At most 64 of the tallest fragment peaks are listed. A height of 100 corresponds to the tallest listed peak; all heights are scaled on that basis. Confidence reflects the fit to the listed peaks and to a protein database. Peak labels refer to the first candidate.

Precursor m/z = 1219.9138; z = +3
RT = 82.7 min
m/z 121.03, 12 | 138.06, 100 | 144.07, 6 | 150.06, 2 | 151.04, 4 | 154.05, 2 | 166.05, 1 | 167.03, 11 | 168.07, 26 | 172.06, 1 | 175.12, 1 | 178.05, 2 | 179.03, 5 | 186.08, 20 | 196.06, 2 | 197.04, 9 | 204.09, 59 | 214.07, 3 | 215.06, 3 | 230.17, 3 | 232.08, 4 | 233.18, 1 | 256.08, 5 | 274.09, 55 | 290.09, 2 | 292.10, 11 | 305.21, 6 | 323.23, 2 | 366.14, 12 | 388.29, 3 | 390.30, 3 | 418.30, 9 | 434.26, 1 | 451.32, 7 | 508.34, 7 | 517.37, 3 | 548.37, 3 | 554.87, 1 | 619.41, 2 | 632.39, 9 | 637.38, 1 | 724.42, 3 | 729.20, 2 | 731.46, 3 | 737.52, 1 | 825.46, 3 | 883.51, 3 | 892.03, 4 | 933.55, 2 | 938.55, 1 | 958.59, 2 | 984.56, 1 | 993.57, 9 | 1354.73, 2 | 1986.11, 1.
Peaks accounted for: 451.32 is y(1) +K[TMTpro]; 508.34 is y(2) +G; 637.38 is y(3) +E; 724.42 is y(4) +S; 825.46 is y(5) +T; 938.55 is y(6) +L; 418.30 is b(1) +[TMTpro]-I; 517.37 is b(2) +V; 632.39 is b(3) +D; 731.46 is b(4) +V; 958.59 is b(6) +NL; 390.30 is a(1); 138.06 is HexNAc fragment; 144.07 is HexNAc fragment; 168.07 is HexNAc-2H2O; 186.08 is HexNAc-H2O; 204.09 is HexNAc; 274.09 is NeuAc-H2O; 292.10 is NeuAc; 366.14 is HexHexNAc; 892.03 is Y0²⁺; 993.57 is Y1²⁺; 1986.11 is Y1; 305.21 is tag ion
Best hit: [TMTpro]-IVDVN[Glycan:HexNAc3Hex6NeuAc1]LTSEGK[TMTpro] at M+2 - 90%
Theoretical neutral mass: 3654.6889 Da | Explained intensity: 79% | Backbone bonds with an ion: 10 of 10 | Protein: Transmembrane 9 superfamily member 3 (Tm9sf3, Q9ET30) | Protein positions: 168-178

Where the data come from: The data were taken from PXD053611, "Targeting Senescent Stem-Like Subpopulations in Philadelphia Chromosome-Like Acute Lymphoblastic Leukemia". The sample analysed here came from Mus musculus. Sample conditions: run type: fraction series; material: leukemia cells from xenograft; health: CRLF2-rearranged Ph-like B-cell acute lymphoblastic leukemia; treatment: ruxolitinib in vivo; extract: TiO2 phosphopeptide enrichment; mixed channels: ruxolitinib 0, 3, 7, 28, 56 days in two xenograft models; fraction: 18. Peptides were produced with trypsin as the protease. Mass spectrometer Q Exactive HF, fragmentation HCD.